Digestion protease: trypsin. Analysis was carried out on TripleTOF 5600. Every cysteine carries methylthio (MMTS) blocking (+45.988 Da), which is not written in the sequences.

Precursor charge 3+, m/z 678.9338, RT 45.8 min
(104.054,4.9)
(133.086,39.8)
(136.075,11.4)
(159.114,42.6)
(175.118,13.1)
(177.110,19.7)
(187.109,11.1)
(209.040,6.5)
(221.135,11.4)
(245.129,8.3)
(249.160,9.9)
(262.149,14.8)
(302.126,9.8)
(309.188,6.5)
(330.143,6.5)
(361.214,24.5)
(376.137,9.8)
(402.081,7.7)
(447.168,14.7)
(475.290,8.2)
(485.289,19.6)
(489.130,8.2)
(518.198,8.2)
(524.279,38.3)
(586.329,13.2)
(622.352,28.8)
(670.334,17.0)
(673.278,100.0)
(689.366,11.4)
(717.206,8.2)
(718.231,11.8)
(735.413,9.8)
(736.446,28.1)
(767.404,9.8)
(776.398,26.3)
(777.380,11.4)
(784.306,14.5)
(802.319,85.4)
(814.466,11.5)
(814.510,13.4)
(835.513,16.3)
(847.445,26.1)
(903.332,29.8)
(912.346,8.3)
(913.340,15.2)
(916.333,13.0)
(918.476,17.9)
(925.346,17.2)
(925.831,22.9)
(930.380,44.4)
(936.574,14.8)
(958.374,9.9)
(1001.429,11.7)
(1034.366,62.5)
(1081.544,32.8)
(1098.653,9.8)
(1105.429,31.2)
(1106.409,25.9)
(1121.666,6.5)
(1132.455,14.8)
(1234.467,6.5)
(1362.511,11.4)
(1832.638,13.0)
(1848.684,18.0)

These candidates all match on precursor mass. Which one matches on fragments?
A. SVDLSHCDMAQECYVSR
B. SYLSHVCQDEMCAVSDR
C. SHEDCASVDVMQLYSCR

Choice A (SVDLSHCDMAQECYVSR). Matched fragment ions of the b and y series: 16 for A, 1 for B and 1 for C.

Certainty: 99%
Fragment assignments:
- imm(M), 104.054
- imm(Y), 136.075
- a2, 159.114
- y1, 175.118
- b2, 187.109
- y2-NH3, 245.129
- y2, 262.149
- b3, 302.126
- y3, 361.214
- y4, 524.279
- y5, 673.278
- y6-H2O, 784.306
- y6, 802.319
- b8, 903.332
- y7-H2O, 912.346
- y7-NH3, 913.340
- y15-NH3(2+), 916.333
- y7, 930.380
- y8, 1001.429
- b9, 1034.366
- b10, 1105.429
- y9, 1132.455
- b12, 1362.511
- y15, 1848.684